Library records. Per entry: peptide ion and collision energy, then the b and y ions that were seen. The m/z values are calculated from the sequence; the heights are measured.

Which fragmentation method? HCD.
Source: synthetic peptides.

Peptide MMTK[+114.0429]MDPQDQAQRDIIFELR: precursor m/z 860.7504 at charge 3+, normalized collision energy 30
175.119 2 y1
263.088 6 b2
288.203 6 y2
364.136 2 b3
564.314 1 y4
606.274 4 b4
677.398 1 y5
694.886 11 y11²⁺
737.314 2 b5
752.399 2 y12²⁺
790.482 2 y6
816.429 2 y13²⁺
852.341 4 b6
864.955 100 y14²⁺
922.469 28 y15²⁺
987.989 46 y16²⁺
1109.058 12 y17²⁺
1159.582 17 y18²⁺
1225.102 3 y19²⁺

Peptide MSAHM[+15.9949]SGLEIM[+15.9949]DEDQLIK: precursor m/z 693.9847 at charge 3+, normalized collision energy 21
147.113 40 y1
260.197 14 y2
373.281 7 y3
416.178 7 b8²⁺
480.699 58 b9²⁺
501.340 4 y4
504.239 39 y8²⁺
537.241 47 b10²⁺
560.781 65 y9²⁺
610.759 33 b11²⁺
616.366 11 y5
625.303 7 y10²⁺
661.243 4 b6
668.273 14 b12²⁺
718.265 5 b7
732.794 7 b13²⁺
745.409 14 y6
790.307 4 b14²⁺
854.337 16 b15²⁺
860.436 100 y7
910.879 39 b16²⁺
960.391 91 b9
967.421 30 b17²⁺
1007.471 68 y8
1073.475 25 b10
1120.555 16 y9
1220.511 4 b11
1249.598 4 y10

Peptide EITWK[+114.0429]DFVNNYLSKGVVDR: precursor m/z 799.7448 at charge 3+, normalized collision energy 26
175.119 11 y1
243.134 15 b2
337.203 2 y6²⁺
344.182 15 b3
380.719 4 y7²⁺
389.214 2 y3
437.261 5 y8²⁺
518.793 4 y9²⁺
530.261 11 b4
545.304 21 y5
575.814 4 y10²⁺
624.306 2 b9²⁺
632.836 19 y11²⁺
673.399 6 y6
682.370 18 y12²⁺
755.904 24 y13²⁺
760.431 25 y7
762.859 4 b11²⁺
772.399 10 b5
813.418 100 y14²⁺
873.515 14 y8
926.965 4 b14²⁺
934.487 90 y15²⁺
1027.526 46 y16²⁺
1034.494 4 b7
1078.050 65 y17²⁺
1133.563 5 b8
1134.592 4 y18²⁺
1264.664 4 y11

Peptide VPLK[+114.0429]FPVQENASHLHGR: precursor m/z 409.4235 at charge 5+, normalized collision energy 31
175.119 28 y1
185.103 2 y3²⁺
197.128 34 b2
207.119 2 y5³⁺
232.140 45 y2
241.645 4 y4²⁺
276.679 6 b4²⁺
310.175 44 y5²⁺
310.213 5 b3
350.213 16 b5²⁺
353.691 46 y6²⁺
369.199 100 y3
389.209 40 y7²⁺
398.739 20 b6²⁺
446.231 39 y8²⁺
448.274 4 b7²⁺
448.897 11 y12³⁺
482.283 89 y4
510.752 34 y9²⁺
552.350 19 b4
574.781 21 y10²⁺
619.342 37 y5
624.316 13 y11²⁺
672.842 7 y12²⁺
699.419 35 b5
706.374 34 y6
746.376 4 y13²⁺
777.411 15 y7
796.472 8 b6
891.454 8 y8
895.540 5 b7
1020.497 6 y9

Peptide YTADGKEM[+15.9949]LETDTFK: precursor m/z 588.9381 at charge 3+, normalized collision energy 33
147.113 59 y1
265.118 52 b2
294.181 38 y2
395.229 59 y3
510.256 17 y4
611.304 45 y5
629.305 17 y10²⁺
657.816 69 y11²⁺
715.329 41 y12²⁺
740.346 41 y6
750.848 100 y13²⁺
801.372 55 y14²⁺
853.430 31 y7
1000.466 21 y8
1129.508 34 y9